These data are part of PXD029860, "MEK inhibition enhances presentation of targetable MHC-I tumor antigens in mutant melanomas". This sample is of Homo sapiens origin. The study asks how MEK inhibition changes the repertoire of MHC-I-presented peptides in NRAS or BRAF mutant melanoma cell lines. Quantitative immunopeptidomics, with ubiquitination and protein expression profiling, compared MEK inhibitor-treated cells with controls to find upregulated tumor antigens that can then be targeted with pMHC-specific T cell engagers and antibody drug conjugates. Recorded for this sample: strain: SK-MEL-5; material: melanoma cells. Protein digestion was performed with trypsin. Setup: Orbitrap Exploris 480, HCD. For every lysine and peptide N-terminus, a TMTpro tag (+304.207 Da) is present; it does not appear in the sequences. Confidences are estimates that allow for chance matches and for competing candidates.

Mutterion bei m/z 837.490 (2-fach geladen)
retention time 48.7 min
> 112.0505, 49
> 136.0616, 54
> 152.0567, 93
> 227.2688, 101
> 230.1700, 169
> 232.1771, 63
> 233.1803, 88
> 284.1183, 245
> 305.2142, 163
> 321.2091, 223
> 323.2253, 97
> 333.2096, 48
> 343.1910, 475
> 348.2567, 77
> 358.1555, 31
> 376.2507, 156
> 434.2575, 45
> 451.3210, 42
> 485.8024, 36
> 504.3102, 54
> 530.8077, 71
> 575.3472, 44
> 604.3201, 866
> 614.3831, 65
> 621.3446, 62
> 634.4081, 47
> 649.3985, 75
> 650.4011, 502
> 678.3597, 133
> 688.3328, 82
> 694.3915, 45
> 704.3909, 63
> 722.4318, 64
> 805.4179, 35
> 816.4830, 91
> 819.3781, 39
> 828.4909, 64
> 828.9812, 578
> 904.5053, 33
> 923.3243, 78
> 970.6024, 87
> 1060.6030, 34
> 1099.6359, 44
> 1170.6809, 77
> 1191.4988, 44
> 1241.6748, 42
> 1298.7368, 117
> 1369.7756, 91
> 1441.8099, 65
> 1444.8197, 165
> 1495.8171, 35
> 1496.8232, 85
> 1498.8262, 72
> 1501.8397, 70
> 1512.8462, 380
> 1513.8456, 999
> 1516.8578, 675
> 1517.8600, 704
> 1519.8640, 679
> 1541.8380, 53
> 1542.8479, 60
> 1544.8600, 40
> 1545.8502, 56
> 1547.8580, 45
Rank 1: AQAESLRYK (80%)
Neutral mass: 1672.965 Da
Annotation: 451.3210: y1, 614.3831: y2, 970.6024: y5, 485.8024: y5^2, 1099.6359: y6, 1170.6809: y7, 1298.7368: y8, 376.2507: b1, 504.3102: b2, 575.3472: b3, 704.3909: b4, 904.5053: b6, 1060.6030: b7, 530.8077: b7^2, 348.2567: a1, 828.4909: p-18^2, 828.9812: p-17^2, 305.2142: cleaved tag